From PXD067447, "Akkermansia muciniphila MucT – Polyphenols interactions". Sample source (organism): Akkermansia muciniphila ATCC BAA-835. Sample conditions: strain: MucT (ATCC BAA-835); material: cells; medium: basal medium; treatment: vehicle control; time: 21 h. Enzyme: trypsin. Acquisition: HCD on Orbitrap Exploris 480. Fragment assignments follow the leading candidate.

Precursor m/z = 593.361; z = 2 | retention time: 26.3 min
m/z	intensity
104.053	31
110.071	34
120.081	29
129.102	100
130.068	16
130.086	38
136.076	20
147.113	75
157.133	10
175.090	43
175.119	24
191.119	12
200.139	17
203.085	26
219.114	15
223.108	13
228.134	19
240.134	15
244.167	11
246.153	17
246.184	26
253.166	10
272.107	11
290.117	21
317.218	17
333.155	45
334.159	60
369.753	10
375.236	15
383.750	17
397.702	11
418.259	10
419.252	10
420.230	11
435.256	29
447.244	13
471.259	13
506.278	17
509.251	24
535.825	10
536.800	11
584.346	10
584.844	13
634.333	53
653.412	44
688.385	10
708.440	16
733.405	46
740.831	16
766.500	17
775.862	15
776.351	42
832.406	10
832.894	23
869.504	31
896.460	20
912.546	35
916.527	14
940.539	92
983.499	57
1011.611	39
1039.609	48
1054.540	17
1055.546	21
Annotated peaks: 129.102 y1-H2O, 130.086 y1-NH3, 147.113 y1, 246.184 y2, 253.166 b2-NH3, 317.218 y3, 375.236 b7-NH3^2+, 383.750 b7^2+, 420.230 y4, 435.256 b8^2+, 584.844 precursor-NH3^2+, 653.412 b6, 766.500 b7, 869.504 b8, 912.546 a9, 916.527 y9, 940.539 b9, 1011.611 a10, 1039.609 b10
Hits:
- LRGVLNICAVK, probability 99%
Modifications: none
Share of listed intensity explained: 41%
Cleavages seen: 6 of 10
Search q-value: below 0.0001
Source protein: Chaperonin GroEL (groEL, B2UKV8)
Position in protein: 266-276
Taxon: Akkermansia muciniphila
Measured neutral mass: 1184.707 Da
Another precursor seems to contribute: MASYVQMSIR, charge 2, m/z 593.29; its peaks: 175.119 y1, 203.085 b2, 290.117 b3, 506.278 y4, 634.333 y5, 733.405 y6, 983.499 y8, 1054.540 y9